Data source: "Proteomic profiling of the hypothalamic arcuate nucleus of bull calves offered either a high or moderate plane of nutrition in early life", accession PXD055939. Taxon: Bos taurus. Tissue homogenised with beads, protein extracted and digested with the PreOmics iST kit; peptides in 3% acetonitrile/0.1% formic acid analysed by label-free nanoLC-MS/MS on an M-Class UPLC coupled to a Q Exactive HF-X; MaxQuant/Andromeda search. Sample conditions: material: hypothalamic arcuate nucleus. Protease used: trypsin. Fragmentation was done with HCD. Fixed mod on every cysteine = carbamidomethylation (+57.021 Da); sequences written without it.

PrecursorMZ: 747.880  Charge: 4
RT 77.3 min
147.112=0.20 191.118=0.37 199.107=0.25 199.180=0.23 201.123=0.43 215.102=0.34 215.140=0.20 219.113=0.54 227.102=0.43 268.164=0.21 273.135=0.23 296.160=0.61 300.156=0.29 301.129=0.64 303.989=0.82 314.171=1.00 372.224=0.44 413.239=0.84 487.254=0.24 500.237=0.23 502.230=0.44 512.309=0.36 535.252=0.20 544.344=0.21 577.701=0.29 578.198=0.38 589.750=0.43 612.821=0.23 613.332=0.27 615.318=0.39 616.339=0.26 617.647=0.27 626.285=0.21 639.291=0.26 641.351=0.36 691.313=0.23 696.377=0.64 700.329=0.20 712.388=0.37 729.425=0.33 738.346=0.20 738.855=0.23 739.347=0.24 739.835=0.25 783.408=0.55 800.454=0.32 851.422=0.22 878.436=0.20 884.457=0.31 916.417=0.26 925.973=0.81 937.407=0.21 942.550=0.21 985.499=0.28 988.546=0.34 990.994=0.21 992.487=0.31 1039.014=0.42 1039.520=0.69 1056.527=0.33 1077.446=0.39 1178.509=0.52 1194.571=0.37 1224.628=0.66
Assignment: [+42.0106]-ATVVVEAAEPEPSGSIANPAATTSPSLSHR 90%
Calculated mass: 2987.4836 Da | Cleavages seen: 14 of 29 | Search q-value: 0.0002 | Measured neutral mass: 2987.491 Da | Stretches of unproven order: A1-T2, A8-E9, P10-E11, P12-N18, P19-A20, P25-R30
Ion assignments:
147.112=0.20(unknown) 191.118=0.37(unknown) 199.107=0.25(unknown) 199.180=0.23(unknown) 201.123=0.43(unknown) 215.102=0.34(b2) 215.140=0.20(unknown) 219.113=0.54(unknown) 227.102=0.43(unknown) 268.164=0.21(unknown) 273.135=0.23(unknown) 296.160=0.61(b3-18) 300.156=0.29(int. VEA) 301.129=0.64(unknown) 303.989=0.82(unknown) 314.171=1.00(b3) 372.224=0.44(unknown) 413.239=0.84(b4) 487.254=0.24(unknown) 500.237=0.23(unknown) 502.230=0.44(unknown) 512.309=0.36(b5) 535.252=0.20(unknown) 544.344=0.21(unknown) 577.701=0.29(unknown) 578.198=0.38(unknown) 589.750=0.43(unknown) 612.821=0.23(y12^2) 613.332=0.27(unknown) 615.318=0.39(unknown) 616.339=0.26(unknown) 617.647=0.27(y19^3) 626.285=0.21(unknown) 639.291=0.26(unknown) 641.351=0.36(b6) 691.313=0.23(unknown) 696.377=0.64(y6) 700.329=0.20(unknown) 712.388=0.37(b7) 729.425=0.33(unknown) 738.346=0.20(unknown) 738.855=0.23(unknown) 739.347=0.24(unknown) 739.835=0.25(unknown) 783.408=0.55(y7) 800.454=0.32(unknown) 851.422=0.22(unknown) 878.436=0.20(unknown) 884.457=0.31(y8) 916.417=0.26(unknown) 925.973=0.81(y19^2) 937.407=0.21(unknown) 942.550=0.21(unknown) 985.499=0.28(y9) 988.546=0.34(unknown) 990.994=0.21(unknown) 992.487=0.31(unknown) 1039.014=0.42(y21^2) 1039.520=0.69(y10-17) 1056.527=0.33(y10) 1077.446=0.39(unknown) 1178.509=0.52(unknown) 1194.571=0.37(unknown) 1224.628=0.66(y12)